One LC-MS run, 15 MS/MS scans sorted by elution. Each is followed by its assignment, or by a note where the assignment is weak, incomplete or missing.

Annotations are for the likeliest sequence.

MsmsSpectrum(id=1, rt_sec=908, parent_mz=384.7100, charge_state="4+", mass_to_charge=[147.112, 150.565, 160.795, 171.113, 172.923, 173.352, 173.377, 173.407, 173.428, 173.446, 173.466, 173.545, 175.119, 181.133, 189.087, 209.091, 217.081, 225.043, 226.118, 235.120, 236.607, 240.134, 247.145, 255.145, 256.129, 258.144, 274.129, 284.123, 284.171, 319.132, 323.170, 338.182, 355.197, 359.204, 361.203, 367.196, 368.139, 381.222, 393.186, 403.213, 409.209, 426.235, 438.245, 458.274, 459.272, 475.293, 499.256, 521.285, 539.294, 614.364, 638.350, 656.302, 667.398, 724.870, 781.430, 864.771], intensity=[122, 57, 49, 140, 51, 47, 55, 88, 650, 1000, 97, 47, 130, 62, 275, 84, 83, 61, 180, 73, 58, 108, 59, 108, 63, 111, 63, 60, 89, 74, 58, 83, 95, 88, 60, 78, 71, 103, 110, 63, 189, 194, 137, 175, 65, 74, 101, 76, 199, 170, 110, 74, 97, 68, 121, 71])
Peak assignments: 539.29 y5 | 426.24 b4 | 409.21 b4-NH3 | 171.11 b1 | 438.25 y4 | 147.11 y1 | 781.43 y7 | 258.14 b2 | 393.19 int. TGPH | 240.13 b2-H2O | 381.22 y3 | 499.26 y9(2+) | 355.20 b3 | 284.17 y2 | 521.29 y5-H2O | 256.13 int. SPA
Suggested sequence: (ac)-KSPAISENKTGPHK, 0.90
Modified residues: acetylation on the N-terminus
Mass error: +0.3 ppm
Share of listed intensity explained: 29%
Stretches of unproven order: S6-E7, N8-K9

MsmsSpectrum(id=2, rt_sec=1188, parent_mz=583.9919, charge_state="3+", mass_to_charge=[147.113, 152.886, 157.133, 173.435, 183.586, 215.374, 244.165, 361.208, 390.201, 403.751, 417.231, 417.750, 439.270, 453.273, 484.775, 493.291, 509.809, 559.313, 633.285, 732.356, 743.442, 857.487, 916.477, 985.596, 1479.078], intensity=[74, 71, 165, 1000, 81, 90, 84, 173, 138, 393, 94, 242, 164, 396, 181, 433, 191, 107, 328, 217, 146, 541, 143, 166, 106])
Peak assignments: 453.27 b8(2+) | 633.29 y7 | 417.75 b7(2+) | 732.36 y8 | 509.81 b9(2+) | 361.21 b6(2+) | 916.48 y10 | 390.20 y4 | 147.11 y1
Suggested sequence: LRKGEHIALVGAN(deam)GEGK, 0.85
Modified residues: deamidation on N13
Mass error: +0.3 ppm
Share of listed intensity explained: 33%
Stretches of unproven order: L1-H6, G11-N13, G14-G16

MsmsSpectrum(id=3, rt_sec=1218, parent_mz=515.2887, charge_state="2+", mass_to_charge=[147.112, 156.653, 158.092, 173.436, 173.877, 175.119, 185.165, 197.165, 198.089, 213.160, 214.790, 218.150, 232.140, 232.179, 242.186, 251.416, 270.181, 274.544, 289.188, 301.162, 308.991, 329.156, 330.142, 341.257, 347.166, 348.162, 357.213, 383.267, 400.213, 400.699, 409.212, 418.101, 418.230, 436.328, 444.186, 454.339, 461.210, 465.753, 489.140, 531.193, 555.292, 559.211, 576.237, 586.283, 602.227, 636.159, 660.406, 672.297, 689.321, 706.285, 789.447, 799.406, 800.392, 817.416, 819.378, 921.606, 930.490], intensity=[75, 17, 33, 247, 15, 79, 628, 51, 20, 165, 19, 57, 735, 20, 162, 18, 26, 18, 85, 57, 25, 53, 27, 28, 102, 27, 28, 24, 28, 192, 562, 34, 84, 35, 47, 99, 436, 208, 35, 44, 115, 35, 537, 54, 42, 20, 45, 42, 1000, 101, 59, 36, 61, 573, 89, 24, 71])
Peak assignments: 689.32 y6 | 232.14 y2 | 185.17 a2 | 817.42 y7 | 409.21 y7(2+) | 576.24 y5 | 461.21 y4 | 465.75 y8(2+) | 400.70 y7-NH3(2+) | 213.16 b2 | 242.19 int. LK | 347.17 y3 | 454.34 b4 | 175.12 y1 | 800.39 y7-NH3 | 329.16 y3-H2O | 444.19 y4-NH3 | 672.30 y6-NH3 | 799.41 y7-H2O | 559.21 y5-NH3 | 436.33 b4-H2O | 158.09 y1-NH3 | 357.21 int. KLD | 341.26 b3 | 330.14 y3-NH3
Suggested sequence: VLKLDNN(deam)GR, 0.99
Modified residues: deamidation on N7
Mass error: +1.3 ppm
Share of listed intensity explained: 78%
Stretches of unproven order: none

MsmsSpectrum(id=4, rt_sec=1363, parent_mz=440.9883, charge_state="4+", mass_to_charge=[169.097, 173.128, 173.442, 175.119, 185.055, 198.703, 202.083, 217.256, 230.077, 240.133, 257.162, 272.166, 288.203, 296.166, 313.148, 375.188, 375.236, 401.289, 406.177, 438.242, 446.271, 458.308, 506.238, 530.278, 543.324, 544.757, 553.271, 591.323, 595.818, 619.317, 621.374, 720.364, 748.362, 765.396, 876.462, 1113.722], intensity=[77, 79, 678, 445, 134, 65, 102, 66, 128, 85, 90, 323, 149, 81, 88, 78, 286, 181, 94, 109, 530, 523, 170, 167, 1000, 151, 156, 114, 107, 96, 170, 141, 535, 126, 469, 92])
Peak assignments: 543.32 y5 | 748.36 b6 | 446.27 y4 | 876.46 b7 | 175.12 y1 | 272.17 y5(2+) | 375.24 y3 | 506.24 b4 | 553.27 b9(2+) | 544.76 b9-NH3(2+) | 720.36 a6 | 230.08 int. NN(deam) | 591.32 a5 | 202.08 int. NN(deam)-CO | 619.32 b5 | 257.16 y2-NH3 | 169.10 int. PA
Suggested sequence: FRDSLEKNN(deam)IPATVR, 0.50 or FRDSLEKN(deam)NIPATVR, 0.40

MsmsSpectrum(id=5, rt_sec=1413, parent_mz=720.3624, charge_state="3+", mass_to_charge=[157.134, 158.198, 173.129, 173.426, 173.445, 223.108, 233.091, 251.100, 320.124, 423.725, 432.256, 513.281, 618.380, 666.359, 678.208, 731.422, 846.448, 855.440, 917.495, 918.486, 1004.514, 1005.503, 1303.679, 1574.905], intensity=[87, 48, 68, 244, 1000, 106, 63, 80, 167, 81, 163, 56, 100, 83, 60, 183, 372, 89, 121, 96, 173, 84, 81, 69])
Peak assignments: 846.45 y8 | 731.42 y7 | 1004.51 y10 | 320.12 b3-H2O | 432.26 y4 | 917.50 y9 | 223.11 a2 | 423.73 y8(2+) | 1303.68 y13 | 251.10 b2 | 233.09 b2-H2O
Suggested sequence: YSSLNYKDALSAN(deam)GNKGVTR, 0.90
Modified residues: deamidation on N13
Mass error: -0.0 ppm
Share of listed intensity explained: 43%
Stretches of unproven order: Y1-S2, S3-K7, D8-L10, G14-K16, G17-R20

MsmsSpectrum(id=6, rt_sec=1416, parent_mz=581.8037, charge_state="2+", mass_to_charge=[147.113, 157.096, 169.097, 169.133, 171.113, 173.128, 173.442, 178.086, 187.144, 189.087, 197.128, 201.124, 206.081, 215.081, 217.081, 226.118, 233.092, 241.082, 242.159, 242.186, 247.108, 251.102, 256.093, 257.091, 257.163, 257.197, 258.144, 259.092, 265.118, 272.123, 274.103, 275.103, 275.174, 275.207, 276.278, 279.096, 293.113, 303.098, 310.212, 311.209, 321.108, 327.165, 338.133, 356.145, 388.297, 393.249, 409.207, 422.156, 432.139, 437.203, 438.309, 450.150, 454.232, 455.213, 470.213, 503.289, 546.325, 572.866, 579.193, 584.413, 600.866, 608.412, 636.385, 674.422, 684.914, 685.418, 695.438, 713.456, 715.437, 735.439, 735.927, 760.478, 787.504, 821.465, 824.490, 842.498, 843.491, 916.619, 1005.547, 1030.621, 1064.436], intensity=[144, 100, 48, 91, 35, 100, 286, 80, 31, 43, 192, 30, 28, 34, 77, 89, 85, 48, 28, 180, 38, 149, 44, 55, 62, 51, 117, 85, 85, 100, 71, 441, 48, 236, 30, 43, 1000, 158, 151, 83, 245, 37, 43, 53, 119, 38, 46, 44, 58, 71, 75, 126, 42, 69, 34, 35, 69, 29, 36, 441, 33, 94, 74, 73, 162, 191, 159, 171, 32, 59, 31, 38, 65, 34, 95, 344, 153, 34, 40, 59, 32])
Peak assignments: 293.11 a2 | 584.41 y5 | 842.50 y7 | 321.11 b2 | 275.21 y2 | 197.13 int. PV | 242.19 int. IK | 713.46 y6 | 695.44 y6-H2O | 303.10 b2-H2O | 310.21 int. PVI | 147.11 y1 | 450.15 b3 | 824.49 y7-H2O | 169.13 int. PV-CO | 259.09 int. EE | 438.31 int. PVIK | 455.21 int. EEPV | 432.14 b3-H2O | 356.15 int. EEP | 257.20 y2-H2O | 241.08 int. EE-H2O | 422.16 a3 | 338.13 int. EEP-H2O | 579.19 b4 | 503.29 y8(2+)
Suggested sequence: (ac)-DYEEPVIKK, 0.80

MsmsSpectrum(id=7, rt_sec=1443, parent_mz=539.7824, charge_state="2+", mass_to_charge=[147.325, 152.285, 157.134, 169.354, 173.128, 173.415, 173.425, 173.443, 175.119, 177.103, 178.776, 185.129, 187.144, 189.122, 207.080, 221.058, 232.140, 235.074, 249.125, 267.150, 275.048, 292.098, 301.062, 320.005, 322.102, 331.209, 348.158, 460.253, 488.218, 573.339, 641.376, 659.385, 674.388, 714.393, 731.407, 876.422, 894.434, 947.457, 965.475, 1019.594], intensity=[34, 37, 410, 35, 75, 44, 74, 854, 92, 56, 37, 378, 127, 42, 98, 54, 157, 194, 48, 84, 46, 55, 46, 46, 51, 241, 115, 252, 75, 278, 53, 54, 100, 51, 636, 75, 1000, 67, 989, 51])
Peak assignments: 894.43 y8 | 965.48 y9 | 731.41 y7 | 157.13 a2 | 185.13 b2 | 573.34 y5 | 460.25 y4 | 331.21 y3 | 235.07 int. AM(diox) | 232.14 y2 | 348.16 b3 | 674.39 y6 | 207.08 int. AM(diox)-CO | 175.12 y1 | 876.42 y8-H2O | 488.22 b5-H2O | 947.46 y9-H2O | 292.10 int. AM(diox)G | 221.06 int. M(diox)G
Suggested sequence: IAM(diox)GTLEVGR, 0.90
Modified residues: dioxidation on M3
Mass error: +1.3 ppm
Share of listed intensity explained: 73%
Stretches of unproven order: none

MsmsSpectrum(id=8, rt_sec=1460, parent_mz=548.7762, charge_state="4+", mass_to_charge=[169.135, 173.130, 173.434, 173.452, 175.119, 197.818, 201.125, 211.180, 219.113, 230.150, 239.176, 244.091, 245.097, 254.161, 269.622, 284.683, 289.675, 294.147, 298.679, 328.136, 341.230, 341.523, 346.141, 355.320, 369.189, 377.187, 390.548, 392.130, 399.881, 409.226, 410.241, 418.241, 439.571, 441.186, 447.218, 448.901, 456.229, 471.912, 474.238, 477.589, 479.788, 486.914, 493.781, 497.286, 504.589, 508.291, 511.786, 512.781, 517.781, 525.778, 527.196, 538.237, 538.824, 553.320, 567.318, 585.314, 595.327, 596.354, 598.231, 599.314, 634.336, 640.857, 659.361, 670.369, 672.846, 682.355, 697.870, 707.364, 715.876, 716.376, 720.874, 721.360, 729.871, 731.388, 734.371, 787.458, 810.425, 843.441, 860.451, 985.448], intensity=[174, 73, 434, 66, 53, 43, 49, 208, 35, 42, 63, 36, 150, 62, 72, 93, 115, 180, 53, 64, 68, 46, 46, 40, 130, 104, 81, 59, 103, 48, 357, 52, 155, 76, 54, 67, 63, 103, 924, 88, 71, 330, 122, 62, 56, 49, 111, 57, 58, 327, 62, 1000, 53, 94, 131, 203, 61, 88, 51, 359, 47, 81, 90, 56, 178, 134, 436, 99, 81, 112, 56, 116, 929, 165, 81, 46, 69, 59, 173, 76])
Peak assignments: 538.24 y4 | 729.87 b12(2+) | 599.31 b10(2+) | 486.91 b12(3+) | 525.78 b9(2+) | 672.85 b11(2+) | 369.19 b3 | 721.36 b12-NH3(2+) | 289.68 b5-H2O(2+) | 399.88 b10(3+) | 596.35 b5 | 441.19 y3 | 269.62 y4(2+) | 448.90 b11(3+) | 497.29 b4 | 254.16 b2 | 392.13 int. PMM(diox) | 720.87 b12-H2O(2+) | 298.68 b5(2+)
Suggested sequence: RPDKVIGM(ox)HFFNPVPMM(diox)K, 0.45 or RPDKVIGM(ox)HFFNPVPM(diox)MK, 0.40
The doubt is over which residue is modified.

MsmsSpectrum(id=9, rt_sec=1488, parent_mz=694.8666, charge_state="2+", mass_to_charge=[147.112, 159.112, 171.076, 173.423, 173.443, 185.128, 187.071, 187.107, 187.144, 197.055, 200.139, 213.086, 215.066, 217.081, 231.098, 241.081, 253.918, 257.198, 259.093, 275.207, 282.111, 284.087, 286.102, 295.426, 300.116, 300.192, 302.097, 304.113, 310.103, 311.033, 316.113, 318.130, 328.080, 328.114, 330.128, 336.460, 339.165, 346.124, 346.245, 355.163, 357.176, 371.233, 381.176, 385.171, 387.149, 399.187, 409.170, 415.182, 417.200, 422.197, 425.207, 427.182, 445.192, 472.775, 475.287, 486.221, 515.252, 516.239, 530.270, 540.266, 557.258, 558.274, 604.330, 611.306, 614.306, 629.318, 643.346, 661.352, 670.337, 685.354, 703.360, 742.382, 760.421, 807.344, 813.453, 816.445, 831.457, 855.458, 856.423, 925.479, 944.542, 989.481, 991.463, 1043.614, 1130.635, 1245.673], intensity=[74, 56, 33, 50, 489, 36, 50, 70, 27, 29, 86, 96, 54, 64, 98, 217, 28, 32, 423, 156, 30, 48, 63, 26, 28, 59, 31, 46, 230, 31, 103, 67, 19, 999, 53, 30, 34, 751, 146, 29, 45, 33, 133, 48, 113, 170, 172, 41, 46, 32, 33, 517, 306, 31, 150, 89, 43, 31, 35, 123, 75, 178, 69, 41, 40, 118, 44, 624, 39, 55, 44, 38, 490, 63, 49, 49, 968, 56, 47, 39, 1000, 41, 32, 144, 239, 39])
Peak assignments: 944.54 y9 | 328.11 b3-H2O | 831.46 y8 | 346.12 b3 | 661.35 y6 | 427.18 b4-H2O | 760.42 y7 | 259.09 b2 | 445.19 b4 | 1130.64 y11 | 241.08 b2-H2O | 558.27 b5 | 275.21 y2 | 475.29 y4 | 346.25 y3 | 1043.61 y10 | 540.27 b5-H2O | 629.32 b6 | 387.15 int. GEEA | 316.11 int. GEE | 231.10 a2 | 200.14 int. AK | 147.11 y1 | 187.11 int. SV | 604.33 y5 | 318.13 a3 | 300.19 int. SVL | 159.11 int. SV-CO | 330.13 int. EEA | 187.07 int. GE | 813.45 y8-H2O | 417.20 a4 | 357.18 int. AVGE | 643.35 y6-H2O | 611.31 b6-H2O | 415.18 int. VGEE | 1245.67 y12 | 185.13 int. LA | 257.20 y2-H2O | 472.78 y9(2+)
Suggested sequence: (ac)-TDSVLAVGEEAKK, 0.90
Modified residues: acetylation on the N-terminus
Mass error: -0.6 ppm
Share of listed intensity explained: 75%
Stretches of unproven order: none

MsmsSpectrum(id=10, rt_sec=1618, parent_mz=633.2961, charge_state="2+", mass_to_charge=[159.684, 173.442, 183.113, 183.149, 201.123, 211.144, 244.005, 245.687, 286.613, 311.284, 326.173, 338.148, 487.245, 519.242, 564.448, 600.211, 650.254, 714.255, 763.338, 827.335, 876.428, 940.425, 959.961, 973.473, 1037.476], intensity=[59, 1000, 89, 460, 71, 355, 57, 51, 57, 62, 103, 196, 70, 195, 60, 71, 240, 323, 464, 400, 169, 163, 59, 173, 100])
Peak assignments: 763.34 y6-CH4SO | 827.34 y6 | 714.26 y5 | 650.25 y5-CH4SO | 338.15 y2 | 519.24 y8(2+) | 973.47 y8-CH4SO | 876.43 y7-CH4SO | 940.43 y7 | 326.17 b3 | 1037.48 y8 | 600.21 y4 | 201.12 a2 | 487.25 y8-CH4SO(2+)
Suggested sequence: LDPLLNM(ox)DM(diox)R, 0.90
Modified residues: oxidation on M7 and dioxidation on M9
Mass error: -1.2 ppm
Share of listed intensity explained: 54%
Stretches of unproven order: L1-D2, M7-D8, M9-R10

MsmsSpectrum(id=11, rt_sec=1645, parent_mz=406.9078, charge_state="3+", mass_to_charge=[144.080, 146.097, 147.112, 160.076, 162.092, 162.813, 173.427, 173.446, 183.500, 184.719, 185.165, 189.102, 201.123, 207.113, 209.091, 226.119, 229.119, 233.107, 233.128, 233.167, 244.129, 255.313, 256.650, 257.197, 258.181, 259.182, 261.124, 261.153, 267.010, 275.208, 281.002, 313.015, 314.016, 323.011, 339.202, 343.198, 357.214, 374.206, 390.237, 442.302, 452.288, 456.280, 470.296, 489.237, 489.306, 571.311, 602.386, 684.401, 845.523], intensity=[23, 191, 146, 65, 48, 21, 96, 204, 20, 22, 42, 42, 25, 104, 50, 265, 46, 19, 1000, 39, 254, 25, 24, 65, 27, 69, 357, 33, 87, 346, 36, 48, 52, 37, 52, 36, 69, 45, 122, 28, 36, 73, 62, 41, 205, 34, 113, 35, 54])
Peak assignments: 233.13 a2 | 261.12 b2 | 275.21 y2 | 244.13 int. DK | 489.31 y4 | 147.11 y1 | 390.24 y3 | 602.39 y5 | 456.28 int. DKIV | 357.21 int. IDK | 257.20 y2-H2O | 470.30 int. IDKI | 845.52 y7 | 229.12 int. ID | 374.21 b3 | 489.24 b4 | 343.20 int. VDK | 258.18 y2-NH3 | 201.12 int. ID-CO
Suggested sequence: (+26)-SFIDKIVDKK, 0.85
Modified residues: an acetaldehyde adduct on the N-terminus
Mass error: -0.3 ppm
Share of listed intensity explained: 63%
Stretches of unproven order: S1-F2

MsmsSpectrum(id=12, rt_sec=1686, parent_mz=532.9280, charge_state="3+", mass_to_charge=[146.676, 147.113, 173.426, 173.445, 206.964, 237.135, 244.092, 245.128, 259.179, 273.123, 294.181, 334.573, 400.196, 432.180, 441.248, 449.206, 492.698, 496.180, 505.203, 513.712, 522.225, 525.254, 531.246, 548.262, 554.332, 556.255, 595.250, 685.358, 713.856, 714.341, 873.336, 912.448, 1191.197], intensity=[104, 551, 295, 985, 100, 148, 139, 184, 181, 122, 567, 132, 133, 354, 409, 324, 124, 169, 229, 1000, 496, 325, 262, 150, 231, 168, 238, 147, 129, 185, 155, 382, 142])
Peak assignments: 513.71 b8-NH3(2+) | 294.18 y2 | 147.11 y1 | 522.23 b8(2+) | 441.25 y3 | 912.45 y7 | 432.18 b3-NH3 | 525.25 y8(2+) | 449.21 b3 | 531.25 b4-NH3 | 554.33 y4 | 496.18 int. HNED | 548.26 b4 | 237.14 int. VH | 244.09 int. NE | 400.20 b6(2+)
Suggested sequence: (ac)-KYDVHNEDIFFK, 0.85
Modified residues: acetylation on the N-terminus
Mass error: +0.1 ppm
Share of listed intensity explained: 61%
Stretches of unproven order: K1-D3, E7-D8

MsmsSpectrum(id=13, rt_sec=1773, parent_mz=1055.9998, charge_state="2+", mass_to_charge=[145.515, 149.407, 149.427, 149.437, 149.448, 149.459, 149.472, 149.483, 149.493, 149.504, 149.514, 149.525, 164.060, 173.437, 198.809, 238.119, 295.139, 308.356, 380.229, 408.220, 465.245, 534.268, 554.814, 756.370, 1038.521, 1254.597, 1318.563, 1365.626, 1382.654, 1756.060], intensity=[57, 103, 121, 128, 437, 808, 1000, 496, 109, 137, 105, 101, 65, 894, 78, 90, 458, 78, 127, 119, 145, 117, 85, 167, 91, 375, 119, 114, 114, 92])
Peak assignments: 295.14 b4 | 756.37 y6-CH4SO | 465.25 b6 | 380.23 a5 | 408.22 b5 | 1318.56 y11 | 534.27 b7-H2O | 238.12 b3
Suggested sequence: (+26)-GGPGLGSIQPSQADYFM(ox)STR, 0.35

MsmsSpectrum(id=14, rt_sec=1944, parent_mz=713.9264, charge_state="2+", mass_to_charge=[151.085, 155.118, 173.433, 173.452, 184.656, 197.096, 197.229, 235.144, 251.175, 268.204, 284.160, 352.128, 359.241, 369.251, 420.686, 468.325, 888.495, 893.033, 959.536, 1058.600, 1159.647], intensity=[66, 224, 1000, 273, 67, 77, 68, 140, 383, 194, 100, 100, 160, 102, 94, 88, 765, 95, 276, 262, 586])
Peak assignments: 888.50 y8 | 1159.65 y11 | 251.18 b2-NH3 | 959.54 y9 | 1058.60 y10 | 268.20 b2 | 359.24 y3 | 369.25 b3 | 468.33 b4
Suggested sequence: (+26)-IKTVAPLFGDAIR, 0.30

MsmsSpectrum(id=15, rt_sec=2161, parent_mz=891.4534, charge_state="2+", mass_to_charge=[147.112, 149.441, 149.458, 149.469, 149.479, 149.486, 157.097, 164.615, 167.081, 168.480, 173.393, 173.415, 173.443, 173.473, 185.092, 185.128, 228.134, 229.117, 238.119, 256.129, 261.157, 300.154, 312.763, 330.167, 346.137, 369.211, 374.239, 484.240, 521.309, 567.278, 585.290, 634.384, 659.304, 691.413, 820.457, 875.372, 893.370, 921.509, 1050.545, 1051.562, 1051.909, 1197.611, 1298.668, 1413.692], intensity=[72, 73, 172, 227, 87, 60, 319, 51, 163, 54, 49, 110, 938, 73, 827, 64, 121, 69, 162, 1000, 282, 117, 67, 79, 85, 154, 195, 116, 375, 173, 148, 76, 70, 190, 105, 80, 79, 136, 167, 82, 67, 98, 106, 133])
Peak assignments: 256.13 b3 | 185.09 b2 | 521.31 y4 | 157.10 a2 | 261.16 y2 | 374.24 y3 | 691.41 y6 | 567.28 b6-H2O | 1050.55 y9 | 167.08 b2-H2O | 238.12 b3-H2O | 369.21 b4 | 585.29 b6 | 921.51 y8 | 1413.69 y12 | 228.13 a3 | 300.15 int. ALD | 484.24 b5 | 1298.67 y11 | 820.46 y7 | 1197.61 y10 | 330.17 int. LDT | 634.38 y5 | 147.11 y1 | 229.12 int. LD | 185.13 int. AL
Suggested sequence: (ac)-AAALDTFETEGLFLNK, 0.85
Modified residues: acetylation on the N-terminus
Mass error: +2.2 ppm
Share of listed intensity explained: 69%
Stretches of unproven order: A1-A2

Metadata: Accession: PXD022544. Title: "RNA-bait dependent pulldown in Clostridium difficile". The specimen is from Clostridioides difficile 630. RNA-binding proteins of Clostridium difficile strain 630 were captured from cell lysate with biotinylated bait RNAs on streptavidin beads and identified by mass spectrometry. Bait RNAs coupled to adaptor-biotin streptavidin Dynabeads M-270; lysate applied, washed, eluted with LDS sample buffer; LC-MS/MS on Orbitrap Fusion. Experimental condition: strain: 630; material: cell lysate; extract: RNA-bait pull-down eluate (streptavidin beads). Protease for the digest: trypsin. Note that the data were acquired on Orbitrap Fusion with HCD fragmentation.